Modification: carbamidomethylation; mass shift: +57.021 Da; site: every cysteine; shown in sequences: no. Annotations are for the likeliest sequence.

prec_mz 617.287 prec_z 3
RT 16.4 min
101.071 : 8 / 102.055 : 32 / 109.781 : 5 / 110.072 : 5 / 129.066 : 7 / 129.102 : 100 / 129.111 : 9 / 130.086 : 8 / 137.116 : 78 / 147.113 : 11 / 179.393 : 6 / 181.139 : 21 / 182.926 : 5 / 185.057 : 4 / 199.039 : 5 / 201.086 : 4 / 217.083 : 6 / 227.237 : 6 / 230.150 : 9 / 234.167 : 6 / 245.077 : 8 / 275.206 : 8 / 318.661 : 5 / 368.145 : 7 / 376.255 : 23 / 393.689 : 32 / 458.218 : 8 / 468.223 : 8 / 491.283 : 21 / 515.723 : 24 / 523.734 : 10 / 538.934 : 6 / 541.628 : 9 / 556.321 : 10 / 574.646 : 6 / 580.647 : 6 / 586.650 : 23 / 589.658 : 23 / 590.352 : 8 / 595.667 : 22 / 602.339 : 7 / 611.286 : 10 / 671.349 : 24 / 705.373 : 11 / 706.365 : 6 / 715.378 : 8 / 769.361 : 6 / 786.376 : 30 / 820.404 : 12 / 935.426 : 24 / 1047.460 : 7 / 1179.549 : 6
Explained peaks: y1 = 147.113; y2 = 275.206; y3 = 376.255; y4 = 491.283; y5 = 590.352; y6 = 705.373; y7 = 820.404; y8 = 935.426; y8^2 = 468.223; b5 = 556.321; b6 = 671.349; b7 = 786.376; b7^2 = 393.689; b8^2 = 458.218; b9^2 = 515.723; y1-H2O = 129.102; y1-NH3 = 130.086; y9-NH3 = 1047.460; y9-H2O^2 = 523.734; parent-H2O^3 = 611.286; immonium E = 102.055
Possible peptides:
  KRAAEDDEDDDVDTKK - near certain
Formula: C73H120N22O34; Backbone bonds with an ion: 11 of 15; From protein: Prothymosin alpha (PTMA, P06454); Position in protein: 89-104; Measured neutral mass: 1848.839 Da; Stretches of unproven order: K1-E5

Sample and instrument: Sample: Homo sapiens. Recorded for this sample: strain: MCF-7; material: cell lysate; method: SILAC, Q Exactive; silac pair: MCF-7 vs MCF-7 control. MS2 fragmentation method: HCD.